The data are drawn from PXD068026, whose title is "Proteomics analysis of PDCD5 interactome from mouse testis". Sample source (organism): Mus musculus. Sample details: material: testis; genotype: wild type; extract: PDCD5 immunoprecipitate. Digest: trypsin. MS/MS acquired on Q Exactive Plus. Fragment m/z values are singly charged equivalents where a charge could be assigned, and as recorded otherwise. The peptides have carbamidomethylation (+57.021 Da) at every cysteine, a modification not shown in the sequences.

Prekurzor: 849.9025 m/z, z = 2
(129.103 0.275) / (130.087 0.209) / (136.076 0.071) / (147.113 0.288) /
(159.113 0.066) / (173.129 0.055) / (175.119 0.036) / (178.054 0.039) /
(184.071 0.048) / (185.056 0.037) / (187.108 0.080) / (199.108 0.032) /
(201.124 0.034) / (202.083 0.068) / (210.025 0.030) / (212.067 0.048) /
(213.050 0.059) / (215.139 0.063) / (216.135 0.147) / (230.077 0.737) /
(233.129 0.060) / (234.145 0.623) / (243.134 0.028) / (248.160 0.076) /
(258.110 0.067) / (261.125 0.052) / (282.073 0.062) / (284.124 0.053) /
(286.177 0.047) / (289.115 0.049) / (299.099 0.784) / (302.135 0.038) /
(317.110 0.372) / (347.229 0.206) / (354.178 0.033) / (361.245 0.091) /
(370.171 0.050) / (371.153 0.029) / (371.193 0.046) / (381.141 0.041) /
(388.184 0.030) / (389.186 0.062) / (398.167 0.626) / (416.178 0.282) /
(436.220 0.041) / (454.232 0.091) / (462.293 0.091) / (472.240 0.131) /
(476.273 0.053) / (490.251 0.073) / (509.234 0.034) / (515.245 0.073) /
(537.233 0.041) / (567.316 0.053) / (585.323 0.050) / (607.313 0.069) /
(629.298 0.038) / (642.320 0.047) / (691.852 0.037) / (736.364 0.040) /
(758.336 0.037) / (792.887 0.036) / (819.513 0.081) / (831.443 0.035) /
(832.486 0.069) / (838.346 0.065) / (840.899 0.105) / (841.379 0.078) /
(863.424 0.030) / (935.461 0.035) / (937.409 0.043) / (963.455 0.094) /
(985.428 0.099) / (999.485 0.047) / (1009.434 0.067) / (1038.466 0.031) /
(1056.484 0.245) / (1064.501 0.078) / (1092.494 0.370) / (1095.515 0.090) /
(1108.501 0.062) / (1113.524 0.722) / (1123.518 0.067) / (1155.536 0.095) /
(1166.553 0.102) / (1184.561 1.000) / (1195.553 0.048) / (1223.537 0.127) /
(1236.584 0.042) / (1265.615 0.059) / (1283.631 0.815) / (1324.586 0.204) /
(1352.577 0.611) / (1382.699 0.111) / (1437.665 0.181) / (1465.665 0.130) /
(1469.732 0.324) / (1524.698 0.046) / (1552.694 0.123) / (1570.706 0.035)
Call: NDSVVAGGGAIEMELSK, carrying a sodium ion in place of a proton (+21.982 Da) at an undetermined site - 0.90
Protein match: T-complex protein 1 subunit eta (Cct7, P80313) | Residues: 402-418 | Protein's organism: Mus musculus | Precursor neutral mass: 1697.790 Da
Assignments:
| m/z | ion |
|---|---|
| 129.103 | y1-H2O |
| 130.087 | y1-NH3 |
| 147.113 | y1 |
| 159.113 | internal SV-CO |
| 173.129 | internal LS-CO |
| 187.108 | internal SV |
| 201.124 | internal LS |
| 202.083 | a2 |
| 212.067 | b2-H2O |
| 213.050 | b2-NH3 |
| 215.139 | internal EL-CO |
| 216.135 | y2-H2O |
| 230.077 | b2 |
| 234.145 | y2 |
| 243.134 | internal EL |
| 284.124 | internal DSV-H2O |
| 286.177 | internal SVV |
| 289.115 | a3 |
| 299.099 | b3-H2O |
| 302.135 | internal DSV |
| 317.110 | b3 |
| 347.229 | y3 |
| 388.184 | a4 |
| 398.167 | b4-H2O |
| 416.178 | b4 |
| 476.273 | y4 |
| 515.245 | b5 |
| 607.313 | y5 |
| 642.320 | y13++ |
| 691.852 | y14++ |
| 758.336 | y6 |
| 792.887 | y16++ |
| 840.899 | p-H2O++ |
| 999.485 | y9 |
| 1064.501 | a12 |
| 1092.494 | b12 |
| 1095.515 | y11-H2O |
| 1113.524 | y11 |
| 1166.553 | y12-H2O |
| 1184.561 | y12 |
| 1223.537 | b13 |
| 1265.615 | y13-H2O |
| 1283.631 | y13 |
| 1324.586 | a14 |
| 1352.577 | b14 |
| 1382.699 | y14 |
| 1437.665 | a15 |
| 1465.665 | b15 |
| 1469.732 | y15 |
| 1524.698 | a16 |
| 1552.694 | b16 |